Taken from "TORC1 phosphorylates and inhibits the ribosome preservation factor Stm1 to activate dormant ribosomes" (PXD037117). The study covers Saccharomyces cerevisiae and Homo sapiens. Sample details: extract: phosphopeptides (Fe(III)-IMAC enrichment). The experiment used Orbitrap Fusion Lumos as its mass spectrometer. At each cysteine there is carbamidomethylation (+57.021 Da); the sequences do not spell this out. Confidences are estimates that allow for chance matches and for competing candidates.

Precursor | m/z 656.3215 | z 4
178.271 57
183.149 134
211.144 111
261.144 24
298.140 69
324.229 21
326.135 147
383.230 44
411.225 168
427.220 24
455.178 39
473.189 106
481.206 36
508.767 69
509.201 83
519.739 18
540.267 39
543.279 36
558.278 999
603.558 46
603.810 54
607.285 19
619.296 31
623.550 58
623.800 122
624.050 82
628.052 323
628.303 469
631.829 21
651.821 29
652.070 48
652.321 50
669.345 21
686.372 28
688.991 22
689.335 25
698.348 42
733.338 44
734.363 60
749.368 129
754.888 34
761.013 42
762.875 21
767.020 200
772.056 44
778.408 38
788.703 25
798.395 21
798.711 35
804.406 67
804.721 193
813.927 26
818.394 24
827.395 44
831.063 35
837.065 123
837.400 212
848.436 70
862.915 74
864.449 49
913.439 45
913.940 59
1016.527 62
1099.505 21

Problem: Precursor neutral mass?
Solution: M = (m/z − 1.00728) × 4 = 2621.257 Da.

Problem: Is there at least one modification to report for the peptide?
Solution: Yes, as follows: phosphorylation on S14.

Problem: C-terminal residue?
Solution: Lysine (K).

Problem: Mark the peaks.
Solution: {"y6": 749.37, "y7": 848.44, "y9": 1016.53, "y9 2+": 508.77, "y12 2+": 734.36, "y13 2+": 762.88, "y14 2+": 827.40, "y15 2+": 862.92, "y16 2+": 913.44, "y19 2+": 1099.51, "y19 3+": 733.34, "y20 3+": 767.02, "y21 3+": 804.72, "y22 3+": 837.07, "y22 4+": 628.05, "b2": 211.14, "b3": 324.23, "b6": 669.35, "y10-H3PO4 2+": 543.28, "y14-H3PO4 2+": 778.41, "y14-H2O 2+": 818.39, "y15-H3PO4 2+": 813.93, "y16-H3PO4 2+": 864.45, "b14-H3PO4 2+": 754.89, "a2": 183.15, "prec-H3PO4 4+": 631.83, "prec-H2O 4+": 651.82, "prec-NH3 4+": 652.07, "int. PLTD": 427.22, "y22 4+ M+1": 628.30, "prec-NH3 4+ M+1": 652.32, "y22 3+ M+1": 837.40, "y16 2+ M+1": 913.94}

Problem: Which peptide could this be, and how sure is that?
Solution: LPLTDEQTAEGRKS[+79.9663]PAVSEEKEK
Estimated probability: 99%